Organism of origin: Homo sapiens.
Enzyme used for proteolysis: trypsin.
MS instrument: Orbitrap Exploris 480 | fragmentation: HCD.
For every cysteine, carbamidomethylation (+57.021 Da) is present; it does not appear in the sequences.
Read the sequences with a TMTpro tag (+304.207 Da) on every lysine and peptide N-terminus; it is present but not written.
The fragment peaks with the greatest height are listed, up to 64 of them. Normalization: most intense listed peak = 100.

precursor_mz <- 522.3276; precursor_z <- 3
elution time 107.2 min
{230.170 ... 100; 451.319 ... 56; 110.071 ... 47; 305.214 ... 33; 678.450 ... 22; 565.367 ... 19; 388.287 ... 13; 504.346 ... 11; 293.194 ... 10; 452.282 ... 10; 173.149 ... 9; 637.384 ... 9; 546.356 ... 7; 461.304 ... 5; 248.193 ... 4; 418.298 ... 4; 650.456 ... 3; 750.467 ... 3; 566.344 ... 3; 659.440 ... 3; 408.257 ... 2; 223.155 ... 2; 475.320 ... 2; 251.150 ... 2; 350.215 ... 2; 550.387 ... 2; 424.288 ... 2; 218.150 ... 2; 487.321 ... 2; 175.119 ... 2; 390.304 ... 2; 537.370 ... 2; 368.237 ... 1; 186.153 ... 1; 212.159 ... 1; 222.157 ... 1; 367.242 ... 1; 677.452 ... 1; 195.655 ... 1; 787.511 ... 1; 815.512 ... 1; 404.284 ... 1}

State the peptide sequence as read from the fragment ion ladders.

With a charge of 3+, the precursor at m/z 522.3276 amounts to 1563.961 Da as a neutral molecule.

Beginning at water plus a proton (19.018), read the y ions from the C-terminus:
y1 451.319: +432.301 = K(+304.21)
y2 566.344: +115.025 = D
y3 637.384: +71.040 = A
y4 750.467: +113.083 = L/I
Whole peptide (MH+) minus the last y ion: 814.50 = a gap of unknown composition

b ladder (N-terminus first), start = proton (1.007):
b1 452.282: +451.275 = F with the terminal +304.21
b2 565.367: +113.085 = L/I
b3 678.450: +113.083 = L/I
b4 815.512: +137.062 = H

Peptide: FLLHLADK | calculated mass: 1563.963 Da. The steps do not tell L from I, so the letters chosen there are not shown by the ladders.

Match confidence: firm
Ions assigned: 451.319 is y_1, 110.071 is imm. H, 305.214 is cleaved tag, 678.450 is b_3, 565.367 is b_2, 452.282 is b_1, 637.384 is y_3, 650.456 is a_3, 750.467 is y_4, 566.344 is y_2, 408.257 is b_4²⁺, 223.155 is int(LH-CO), 251.150 is int(LH), 424.288 is a_1, 537.370 is a_2, 787.511 is a_4, 815.512 is b_4